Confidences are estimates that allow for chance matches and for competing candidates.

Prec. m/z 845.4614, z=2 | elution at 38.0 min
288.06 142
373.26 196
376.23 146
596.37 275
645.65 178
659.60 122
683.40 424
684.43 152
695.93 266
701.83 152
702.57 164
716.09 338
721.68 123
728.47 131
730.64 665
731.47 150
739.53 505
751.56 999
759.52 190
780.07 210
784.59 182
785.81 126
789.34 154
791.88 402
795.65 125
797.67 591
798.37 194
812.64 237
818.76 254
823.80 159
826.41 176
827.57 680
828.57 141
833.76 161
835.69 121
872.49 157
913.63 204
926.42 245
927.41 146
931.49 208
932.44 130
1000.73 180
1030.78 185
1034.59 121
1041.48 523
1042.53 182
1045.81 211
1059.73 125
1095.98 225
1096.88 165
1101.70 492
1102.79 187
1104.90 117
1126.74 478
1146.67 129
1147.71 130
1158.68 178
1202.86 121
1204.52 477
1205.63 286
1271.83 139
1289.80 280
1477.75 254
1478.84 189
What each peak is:
288.06: b3+
373.26: y4+
645.65: y12++
659.60: b12++
716.09: b13++
730.64: y14++
751.56: b14++
759.52: y7+
780.07: b15++
872.49: y8+
913.63: b9-H2O+
931.49: b9+
932.44: b9+ isotope
1000.73: y9+
1059.73: b10+
1101.70: y10+
1102.79: y10+ isotope
1202.86: y11+
1271.83: y12-H2O+
1289.80: y12+
Candidate: TEGISTTKIKEEIAGL
Posterior probability: 0.99
Modified residues: none | Formula: C73H128N18O27 | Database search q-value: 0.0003 | Source protein: Glycerol-3-phosphate cytidylyltransferase (tagD, P27623) | Location: 114-129 | Precursor neutral mass: 1688.908 Da | Stretches of unproven order: T1-E2

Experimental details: The sample comes from Bacillus subtilis subsp. subtilis str. 168. Sample conditions: strain: 168 trp+; material: cells (intracellular proteins); extract: Arg-C digest; method: LTQ Orbitrap Elite, CID. Fragmented using CID. Fragments were measured at unit resolution, so match them within 0.5 m/z.